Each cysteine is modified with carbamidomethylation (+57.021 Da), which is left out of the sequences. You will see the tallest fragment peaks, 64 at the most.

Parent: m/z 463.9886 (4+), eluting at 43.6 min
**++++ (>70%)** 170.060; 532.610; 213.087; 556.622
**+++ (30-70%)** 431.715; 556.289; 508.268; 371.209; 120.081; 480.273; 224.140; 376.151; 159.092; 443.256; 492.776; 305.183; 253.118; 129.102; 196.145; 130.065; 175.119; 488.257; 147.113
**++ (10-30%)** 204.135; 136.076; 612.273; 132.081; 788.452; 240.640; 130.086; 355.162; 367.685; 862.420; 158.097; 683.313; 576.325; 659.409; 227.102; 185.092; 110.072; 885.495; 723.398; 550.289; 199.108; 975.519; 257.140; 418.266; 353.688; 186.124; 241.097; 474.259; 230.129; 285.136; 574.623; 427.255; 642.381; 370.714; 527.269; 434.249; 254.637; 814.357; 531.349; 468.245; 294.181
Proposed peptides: {"WAPRQDDMLFYVRR": "99%"}
Molecular formula: C84H125N25O21S | Intensity explained: 29% | Backbone bonds with an ion: 7 of 13 | Source protein: Uncharacterized protein KIAA0930 (KIAA0930, Q6ICG6) | Location: 44-57 | Organism: Homo sapiens | Stretches of unproven order: P3-D6, F10-R13
Fragment ions: y_1+ (175.119); y_5++ (370.714); y_6++ (427.255); y_7++ (492.776); y_8++ (550.289); y_12+++ (532.610); y_13+++ (556.289); y_4-NH3+ (576.325); y_5-NH3+ (723.398); a_2+ (230.129); internal PRQDD (612.273); immonium F (120.081); immonium Y (136.076); immonium W (159.092); y_13+++ M+1 (556.622)

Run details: organism=Homo sapiens. Proteins were proteolysed with trypsin. Dissociation method: HCD.